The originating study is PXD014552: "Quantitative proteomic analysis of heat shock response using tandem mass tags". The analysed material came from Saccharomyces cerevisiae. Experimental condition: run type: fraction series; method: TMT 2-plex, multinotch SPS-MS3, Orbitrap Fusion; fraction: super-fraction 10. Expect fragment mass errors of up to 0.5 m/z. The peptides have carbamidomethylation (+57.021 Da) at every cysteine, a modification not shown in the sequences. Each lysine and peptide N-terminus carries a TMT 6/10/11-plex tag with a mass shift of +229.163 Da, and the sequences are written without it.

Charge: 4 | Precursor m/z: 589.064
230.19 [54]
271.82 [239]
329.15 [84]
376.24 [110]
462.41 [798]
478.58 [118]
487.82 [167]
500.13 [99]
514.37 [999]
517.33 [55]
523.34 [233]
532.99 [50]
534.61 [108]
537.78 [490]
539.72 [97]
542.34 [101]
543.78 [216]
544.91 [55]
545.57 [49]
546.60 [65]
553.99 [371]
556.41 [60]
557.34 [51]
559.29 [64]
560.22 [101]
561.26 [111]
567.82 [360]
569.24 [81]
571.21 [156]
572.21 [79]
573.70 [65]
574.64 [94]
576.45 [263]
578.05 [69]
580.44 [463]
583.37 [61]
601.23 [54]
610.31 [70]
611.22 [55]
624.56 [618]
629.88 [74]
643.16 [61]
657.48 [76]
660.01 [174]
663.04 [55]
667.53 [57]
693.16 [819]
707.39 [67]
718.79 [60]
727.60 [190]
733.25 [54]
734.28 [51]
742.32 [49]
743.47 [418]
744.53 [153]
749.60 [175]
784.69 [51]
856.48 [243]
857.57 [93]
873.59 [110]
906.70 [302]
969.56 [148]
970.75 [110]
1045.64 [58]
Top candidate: LTALDLIHLCGMEDNPRR, confident, 99%
Bond coverage: 10 of 17; From protein: RQC trigger complex helicase SLH1 (SLH1, P53327); Protein positions: 1384-1401
Assignments: 693.16 = y11^2 | 462.41 = y11^3 | 624.56 = y10^2 | 537.78 = y13^3 | 743.47 = b5 | 553.99 = b8^2 | 567.82 = y9^2 | 906.70 = b14^2 | 856.48 = b6 | 271.82 = y4^2 | 749.60 = y12^2 | 487.82 = y8^2 | 744.53 = b5 iso1 | 969.56 = b7 | 970.75 = b7 iso1 | 542.34 = y4 | 500.13 = y12^3 | 857.57 = b6 iso1 | 329.15 = y5^2 | 657.48 = y5 | 718.79 = b11^2 | 784.69 = b12^2